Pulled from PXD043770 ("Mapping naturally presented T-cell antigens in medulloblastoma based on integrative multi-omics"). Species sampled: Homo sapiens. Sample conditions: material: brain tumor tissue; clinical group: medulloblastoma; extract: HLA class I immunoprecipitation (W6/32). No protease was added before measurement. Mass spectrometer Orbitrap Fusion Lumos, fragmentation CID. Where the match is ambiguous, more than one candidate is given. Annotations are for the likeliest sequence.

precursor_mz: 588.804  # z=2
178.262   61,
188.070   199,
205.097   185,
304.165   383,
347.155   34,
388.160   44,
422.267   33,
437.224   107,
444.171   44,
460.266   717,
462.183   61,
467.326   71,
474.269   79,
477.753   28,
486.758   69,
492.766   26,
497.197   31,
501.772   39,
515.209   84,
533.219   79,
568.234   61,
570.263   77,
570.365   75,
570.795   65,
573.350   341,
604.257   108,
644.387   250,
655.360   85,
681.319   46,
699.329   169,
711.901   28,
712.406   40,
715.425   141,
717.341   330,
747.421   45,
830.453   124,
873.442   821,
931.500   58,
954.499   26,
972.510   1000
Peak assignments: 205.097 y1 | 304.165 y2 | 347.155 b4 | 437.224 b9^2+ | 444.171 b5-H2O | 460.266 y3 | 462.183 b5 | 477.753 b10-H2O^2+ | 486.758 b10^2+ | 492.766 y9-H2O^2+ | 501.772 y9^2+ | 515.209 b6-H2O | 533.219 b6 | 573.350 y4 | 604.257 b7 | 644.387 y5 | 699.329 b8-H2O | 715.425 y6 | 717.341 b8 | 830.453 y7 | 873.442 b9 | 931.500 y8 | 954.499 b10-H2O | 972.510 b10
Rank 1: SSATDAAIRVW
Conf.: 99%
Elemental formula: C51H81N15O17
Calculated monoisotopic mass: 1175.5935 Da
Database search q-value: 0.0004
Protein: Transducin beta-like protein 3 (TBL3, Q12788)
Location: 170-180
Neutral mass: 1175.593 Da
Residues whose order the peaks leave open: none